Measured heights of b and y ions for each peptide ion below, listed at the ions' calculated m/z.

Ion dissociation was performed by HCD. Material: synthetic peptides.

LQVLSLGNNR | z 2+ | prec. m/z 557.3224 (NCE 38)
175.1190 <140> = y1
242.1499 <979> = b2
289.1619 <30> = y2
341.2183 <200> = b3
403.2048 <30> = y3
460.2263 <260> = y4
573.3104 <190> = y5
660.3423 <669> = y6
773.4265 <799> = y7
872.4948 <999> = y8
1000.5534 <30> = y9

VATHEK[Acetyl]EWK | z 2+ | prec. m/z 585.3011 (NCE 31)
147.1128 <300> = y1
171.1128 <310> = b2
272.1605 <60> = b3
333.1921 <589> = y2
409.2194 <90> = b4
419.2087 <40> = b7 2+
449.7245 <739> = y6 2+
462.2347 <70> = y3
500.2484 <999> = y7 2+
512.2484 <10> = b8 2+
535.7669 <609> = y8 2+
538.2620 <180> = b5
632.3402 <260> = y4
708.3675 <200> = b6
761.3828 <500> = y5
837.4101 <490> = b7
898.4418 <400> = y6
999.4894 <420> = y7
1023.4894 <110> = b8
1070.5265 <130> = y8

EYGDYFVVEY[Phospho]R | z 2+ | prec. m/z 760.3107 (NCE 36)
175.1190 <480> = y1
293.1132 <50> = b2
418.1486 <679> = y2
465.1616 <50> = b4
547.1912 <410> = y3
646.2596 <979> = y4
745.3280 <999> = y5
892.3964 <939> = y6
1055.4597 <470> = y7
1170.4867 <60> = y8
1227.5082 <350> = y9

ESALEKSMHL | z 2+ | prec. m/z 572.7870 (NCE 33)
132.1019 <70> = y1
217.0819 <120> = b2
269.1608 <839> = y2
288.1190 <999> = b3
372.6891 <60> = y6 2+
401.2031 <500> = b4
429.2311 <310> = y7 2+
464.7497 <220> = y8 2+
487.2333 <370> = y4
507.2397 <270> = b9 2+
508.2657 <360> = y9 2+
530.2457 <80> = b5
615.3283 <519> = y5
744.3709 <639> = y6
745.3727 <410> = b7
857.4550 <529> = y7
876.4131 <190> = b8
928.4921 <160> = y8

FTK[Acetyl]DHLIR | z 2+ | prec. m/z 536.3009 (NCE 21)
175.1190 <579> = y1
249.1234 <300> = b2
269.6766 <50> = y4 2+
288.2030 <310> = y2
401.2871 <250> = y3
412.2429 <999> = y6 2+
419.2289 <50> = b3
462.7667 <899> = y7 2+
534.2559 <330> = b4
538.3460 <519> = y4
653.3729 <599> = y5
671.3148 <80> = b5
784.3988 <260> = b6
823.4785 <639> = y6
897.4829 <490> = b7
924.5261 <170> = y7

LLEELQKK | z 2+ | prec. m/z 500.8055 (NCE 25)
147.1128 <70> = y1
227.1754 <400> = b2
275.2078 <50> = y2
356.2180 <60> = b3
387.7214 <140> = y6 2+
403.2664 <40> = y3
444.2635 <310> = y7 2+
485.2606 <60> = b4
516.3504 <80> = y4
598.3447 <20> = b5
645.3930 <190> = y5
726.4033 <20> = b6
774.4356 <999> = y6
854.4982 <10> = b7
887.5197 <160> = y7

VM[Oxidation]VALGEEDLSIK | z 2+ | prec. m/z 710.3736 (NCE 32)
147.1128 <70> = y1
247.1111 <999> = b2
260.1969 <50> = y2
346.1795 <420> = b3
347.2289 <150> = y3
417.2166 <220> = b4
460.3130 <140> = y4
530.3007 <40> = b5
575.3399 <70> = y5
660.8394 <10> = y12 2+
704.3825 <80> = y6
716.3647 <10> = b7
833.4251 <60> = y7
890.4465 <549> = y8
1003.5306 <350> = y9
1074.5677 <400> = y10
1173.6361 <440> = y11

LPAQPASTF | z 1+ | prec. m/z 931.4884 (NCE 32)
166.0863 <44> = y1
211.1441 <222> = b2
267.1339 <89> = y2
282.1812 <266> = b3
354.1660 <100> = y3
410.2398 <699> = b4
425.2031 <22> = y4
507.2926 <33> = b5
522.2559 <999> = y5
578.3297 <111> = b6
650.3144 <44> = y6
665.3617 <44> = b7
766.4094 <11> = b8
818.4043 <78> = y8

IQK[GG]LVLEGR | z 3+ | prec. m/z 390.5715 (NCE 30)
175.1190 <90> = y1
232.1404 <410> = y2
237.6372 <40> = y4 2+
242.1499 <170> = b2
242.6475 <30> = b3 2+
299.1896 <20> = b4 2+
361.1830 <599> = y3
464.7823 <20> = y7 2+
474.2671 <999> = y4
484.2878 <150> = b3
498.2979 <10> = b8 2+
573.3355 <360> = y5
597.3719 <100> = b4
686.4196 <140> = y6
696.4403 <50> = b5